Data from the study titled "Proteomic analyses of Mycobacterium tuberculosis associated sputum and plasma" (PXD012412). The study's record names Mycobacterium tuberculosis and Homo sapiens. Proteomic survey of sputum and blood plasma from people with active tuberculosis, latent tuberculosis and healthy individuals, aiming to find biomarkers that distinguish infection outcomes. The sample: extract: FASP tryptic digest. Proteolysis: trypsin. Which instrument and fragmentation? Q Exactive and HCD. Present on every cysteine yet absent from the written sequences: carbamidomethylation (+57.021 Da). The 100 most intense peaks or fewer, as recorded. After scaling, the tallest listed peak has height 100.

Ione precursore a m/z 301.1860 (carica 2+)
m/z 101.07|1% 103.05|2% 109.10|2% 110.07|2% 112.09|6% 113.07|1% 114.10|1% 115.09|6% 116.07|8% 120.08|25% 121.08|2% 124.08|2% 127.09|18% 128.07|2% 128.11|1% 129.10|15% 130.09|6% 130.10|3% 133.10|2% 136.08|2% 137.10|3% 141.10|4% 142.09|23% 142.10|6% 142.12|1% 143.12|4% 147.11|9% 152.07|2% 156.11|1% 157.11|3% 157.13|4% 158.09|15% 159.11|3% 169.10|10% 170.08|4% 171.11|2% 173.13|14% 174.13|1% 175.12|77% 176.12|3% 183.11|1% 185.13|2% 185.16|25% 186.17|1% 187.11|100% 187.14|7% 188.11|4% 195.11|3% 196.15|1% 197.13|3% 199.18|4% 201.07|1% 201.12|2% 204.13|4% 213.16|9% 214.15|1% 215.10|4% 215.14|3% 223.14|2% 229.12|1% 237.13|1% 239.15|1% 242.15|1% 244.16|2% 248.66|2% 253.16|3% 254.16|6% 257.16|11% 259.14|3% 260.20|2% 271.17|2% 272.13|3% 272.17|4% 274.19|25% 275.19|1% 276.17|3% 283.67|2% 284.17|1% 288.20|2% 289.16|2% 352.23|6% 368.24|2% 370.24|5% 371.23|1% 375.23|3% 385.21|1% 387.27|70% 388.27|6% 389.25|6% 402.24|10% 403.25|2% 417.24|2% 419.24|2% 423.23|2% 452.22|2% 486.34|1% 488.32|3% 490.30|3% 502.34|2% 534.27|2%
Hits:
1. AIVGGGK (prob. 0.70)
Observed mass: 600.357 Da
Peak assignments: 129.10 y1-H2O, 130.09 y1-NH3, 147.11 y1, 157.13 a2, 185.13 b2, 187.11 y2-NH3, 188.11 y2-NH3+i, 204.13 y2, 257.16 y6-NH3^2, 417.24 y5